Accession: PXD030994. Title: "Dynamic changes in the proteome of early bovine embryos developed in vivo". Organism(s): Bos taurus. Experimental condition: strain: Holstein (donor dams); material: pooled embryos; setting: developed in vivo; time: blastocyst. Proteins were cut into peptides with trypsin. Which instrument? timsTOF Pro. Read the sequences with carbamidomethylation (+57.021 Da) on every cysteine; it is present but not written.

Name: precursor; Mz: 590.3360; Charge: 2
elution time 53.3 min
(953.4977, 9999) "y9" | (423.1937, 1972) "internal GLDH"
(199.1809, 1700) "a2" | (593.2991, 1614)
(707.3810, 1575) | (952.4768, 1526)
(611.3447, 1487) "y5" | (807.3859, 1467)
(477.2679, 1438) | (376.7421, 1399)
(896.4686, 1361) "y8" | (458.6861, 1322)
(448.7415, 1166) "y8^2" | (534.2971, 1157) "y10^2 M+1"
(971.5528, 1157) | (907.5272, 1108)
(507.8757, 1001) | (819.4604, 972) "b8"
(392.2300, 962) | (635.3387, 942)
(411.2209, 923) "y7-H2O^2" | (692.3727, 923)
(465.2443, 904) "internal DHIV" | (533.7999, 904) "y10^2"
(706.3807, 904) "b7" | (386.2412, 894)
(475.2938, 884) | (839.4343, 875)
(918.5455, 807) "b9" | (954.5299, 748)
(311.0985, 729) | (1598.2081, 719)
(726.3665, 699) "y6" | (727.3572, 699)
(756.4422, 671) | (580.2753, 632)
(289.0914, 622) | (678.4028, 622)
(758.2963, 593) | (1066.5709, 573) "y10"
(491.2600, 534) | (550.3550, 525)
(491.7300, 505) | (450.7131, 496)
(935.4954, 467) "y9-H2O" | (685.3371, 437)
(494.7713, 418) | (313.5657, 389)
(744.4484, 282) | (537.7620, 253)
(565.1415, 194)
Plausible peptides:
1. LLGGLDHIVDK, confident, 99%
PTMs: none; Chemical formula: C53H90N14O16; Calculated monoisotopic mass: 1178.6659 Da; Precursor mass error: -7.2 ppm; Share of listed intensity explained: 47%; Bonds covered: 8 of 10; Species: Bos taurus; Neutral mass: 1178.657 Da